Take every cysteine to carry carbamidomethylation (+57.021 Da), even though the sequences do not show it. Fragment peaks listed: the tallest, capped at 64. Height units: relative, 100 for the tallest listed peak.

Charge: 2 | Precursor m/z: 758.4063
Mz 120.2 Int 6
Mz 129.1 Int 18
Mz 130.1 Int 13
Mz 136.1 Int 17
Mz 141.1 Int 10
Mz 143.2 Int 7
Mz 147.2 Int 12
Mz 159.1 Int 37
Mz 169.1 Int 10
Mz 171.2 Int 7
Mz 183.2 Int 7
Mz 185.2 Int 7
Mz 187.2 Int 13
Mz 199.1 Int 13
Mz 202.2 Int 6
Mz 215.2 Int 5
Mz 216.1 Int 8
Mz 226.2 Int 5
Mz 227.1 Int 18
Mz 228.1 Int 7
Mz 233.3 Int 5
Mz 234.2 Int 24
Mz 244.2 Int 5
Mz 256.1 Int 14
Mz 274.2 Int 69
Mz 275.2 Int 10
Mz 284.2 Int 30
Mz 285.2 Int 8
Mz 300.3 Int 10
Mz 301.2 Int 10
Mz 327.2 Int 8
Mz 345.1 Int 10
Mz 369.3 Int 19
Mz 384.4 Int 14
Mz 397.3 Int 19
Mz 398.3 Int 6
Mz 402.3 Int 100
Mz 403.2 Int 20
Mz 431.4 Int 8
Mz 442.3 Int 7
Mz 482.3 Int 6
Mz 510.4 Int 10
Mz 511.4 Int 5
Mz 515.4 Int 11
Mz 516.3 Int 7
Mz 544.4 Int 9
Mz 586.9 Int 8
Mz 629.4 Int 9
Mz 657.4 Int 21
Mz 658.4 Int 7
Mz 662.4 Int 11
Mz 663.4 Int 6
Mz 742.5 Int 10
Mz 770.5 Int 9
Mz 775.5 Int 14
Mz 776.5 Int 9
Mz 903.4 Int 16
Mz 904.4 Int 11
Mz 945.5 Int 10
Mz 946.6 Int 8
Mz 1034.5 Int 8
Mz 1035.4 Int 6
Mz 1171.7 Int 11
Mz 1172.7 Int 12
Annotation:
ion	m/z
F immonium	120.2
y1-H2O	129.1
b2-H2O	141.1
y1	147.2
b2	159.1
y2-H2O	216.1
y2	234.2
b3-H2O	256.1
b3	274.2
b4-H2O	327.2
b4	345.1
y4	402.3
y4 M+1	403.2
b5	442.3
y5	515.4
y6	662.4
y6 M+1	663.4
y7	775.5
y7 M+1	776.5
y9	945.5
y9 M+1	946.6
y11	1171.7
Suggested sequence: TGDAPEGILFIPASK [near certain, 99%]
Modified residues: none; Monoisotopic mass: 1514.7981 Da; Cleavages seen: 11 of 14; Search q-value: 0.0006; Order not fixed by the main ion series: T1-G2, G7-I8, P12-A13

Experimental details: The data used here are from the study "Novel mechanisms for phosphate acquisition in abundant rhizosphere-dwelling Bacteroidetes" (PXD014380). The sample was taken from Flavobacterium sp. 316. The study asks how rhizosphere Flavobacterium acquire phosphorus. The model strain Flavobacterium johnsoniae DSM2064 was grown in triplicate cultures in minimal medium with replete or deplete phosphate, and proteins were analysed by label-free shotgun proteomics. Experimental condition: strain: DSM2064 (UW101); treatment: phosphate deplete; dose: 50 µM KH2PO4; medium: Minimal A medium with glucose. The digest was prepared with trypsin. Spectra were acquired on Orbitrap Fusion ETD. Fragment masses are of low resolution, good to about 0.5 m/z.